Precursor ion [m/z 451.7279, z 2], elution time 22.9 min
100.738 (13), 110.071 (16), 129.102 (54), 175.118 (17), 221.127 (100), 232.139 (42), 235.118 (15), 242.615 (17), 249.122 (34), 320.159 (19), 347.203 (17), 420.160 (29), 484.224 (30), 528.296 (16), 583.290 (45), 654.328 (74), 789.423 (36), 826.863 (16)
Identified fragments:
  175.12 y1
  232.14 y2
  484.22 y4
  242.62 y4^2
  583.29 y5
  654.33 y6
  249.12 b2
  320.16 b3
  221.13 a2
  110.07 imm(H)
Interpretation: TFAVHDGR - 0.99
Intensity explained: 67% | Backbone bonds with an ion: 5 of 7 | Specificity: one end was not made by the enzyme

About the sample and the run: organism=Blautia producta ATCC 27340 = DSM 2950. Recorded for this sample: strain: DSM 2950; genome: CP039126; material: cells; time: exponential phase; medium: YCFA; extract: low-molecular-weight fraction, basic depletion (ACN/TEAB). The protease here was trypsin. Note that fragmentation was by HCD.